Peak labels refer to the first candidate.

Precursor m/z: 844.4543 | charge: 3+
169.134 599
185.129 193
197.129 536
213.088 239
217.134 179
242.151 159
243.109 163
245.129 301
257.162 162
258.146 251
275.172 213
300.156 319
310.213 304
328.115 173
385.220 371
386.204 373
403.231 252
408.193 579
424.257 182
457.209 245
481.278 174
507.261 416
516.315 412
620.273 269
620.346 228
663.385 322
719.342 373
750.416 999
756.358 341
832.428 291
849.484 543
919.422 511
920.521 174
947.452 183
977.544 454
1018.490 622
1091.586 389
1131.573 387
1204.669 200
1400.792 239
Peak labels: 275.172 (y2); 403.231 (y3); 516.315 (y4); 663.385 (y5); 750.416 (y6); 849.484 (y7); 920.521 (y8); 977.544 (y9); 1091.586 (y10); 1204.669 (y11); 1400.792 (y13); 185.129 (b2); 300.156 (b3); 756.358 (b7); 919.422 (b8); 1018.490 (b9); 1131.573 (b10); 257.162 (y2-H2O); 258.146 (y2-NH3); 385.220 (y3-H2O); 386.204 (y3-NH3); 169.134 (internal PV-CO); 197.129 (internal PV); 213.088 (internal DP); 217.134 (internal PF-CO); 242.151 (internal LQ); 243.109 (internal NGA); 245.129 (internal PF); 310.213 (internal VLP); 328.115 (internal DPD); 408.193 (internal PFY); 424.257 (internal PVLN); 457.209 (internal PDPF); 481.278 (internal PVLNG); 507.261 (internal PFYV); 620.273 (internal PDPFY); 620.346 (internal PFYVL); 719.342 (internal PDPFYV)
ID: LADPDPFYVLPVLNGAVSFLQQK
Conf.: 99%
PTMs: none
Formula: C120H183N27O33
Theoretical neutral mass: 2530.3472 Da
Error: -2.4 ppm
Explained intensity: 96%
Backbone bonds with an ion: 16 of 22
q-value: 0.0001
Source protein: Membrane protein insertase YidC (yidC, Q8RHA4)
Protein positions: 128-150
Measured neutral mass: 2530.341 Da
Stretches of unproven order: L1-A2, P4-F7, P11-V12, Q22-K23

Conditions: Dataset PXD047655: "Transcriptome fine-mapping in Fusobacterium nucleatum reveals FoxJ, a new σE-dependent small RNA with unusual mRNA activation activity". The sample was prepared from Fusobacterium nucleatum subsp. nucleatum ATCC 23726. For digestion, trypsin was used. The instrument in this experiment was Orbitrap Fusion; ions were fragmented by HCD.